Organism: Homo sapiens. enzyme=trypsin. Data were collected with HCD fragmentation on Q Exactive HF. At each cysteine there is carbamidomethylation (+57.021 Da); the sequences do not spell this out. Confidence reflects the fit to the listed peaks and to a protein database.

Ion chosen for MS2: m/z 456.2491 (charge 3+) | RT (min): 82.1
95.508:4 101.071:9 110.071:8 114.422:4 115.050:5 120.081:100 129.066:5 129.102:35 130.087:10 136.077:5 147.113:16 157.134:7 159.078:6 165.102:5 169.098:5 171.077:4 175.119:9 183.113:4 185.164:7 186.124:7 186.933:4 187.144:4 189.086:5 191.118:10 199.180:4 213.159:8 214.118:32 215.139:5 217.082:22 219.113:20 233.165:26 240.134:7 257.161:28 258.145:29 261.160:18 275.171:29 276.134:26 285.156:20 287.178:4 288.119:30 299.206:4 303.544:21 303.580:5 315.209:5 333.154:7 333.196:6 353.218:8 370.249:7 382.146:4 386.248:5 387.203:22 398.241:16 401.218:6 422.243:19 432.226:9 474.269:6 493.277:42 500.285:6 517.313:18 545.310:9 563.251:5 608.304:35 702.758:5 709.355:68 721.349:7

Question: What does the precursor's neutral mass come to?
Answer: The value is 1365.725 Da, the product of (m/z − 1.00728) and 3.

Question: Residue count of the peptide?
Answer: Residue count: 13.

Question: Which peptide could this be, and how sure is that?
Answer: GGVLFAITDAFQK [confident]

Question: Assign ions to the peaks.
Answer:
147.11,y1
275.17,y2
422.24,y3
493.28,y4
608.30,y5
709.36,y6
115.05,b2
214.12,b3
474.27,b5
545.31,b6
129.10,y1-H2O
130.09,y1-NH3
257.16,y2-H2O
258.15,y2-NH3
186.12,a3
517.31,a6
185.16,internal VL-CO
187.14,internal IT-CO
189.09,internal TD-CO
191.12,internal FA-CO
213.16,internal VL
215.14,internal IT
217.08,internal TD
219.11,internal FA
233.17,internal LF-CO
261.16,internal LF
276.13,internal FQ
288.12,internal TDA
101.07,Imm-Q
120.08,Imm-F

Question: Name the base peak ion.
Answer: m/z 120.081 is Imm-F: the immonium ion of phenylalanine.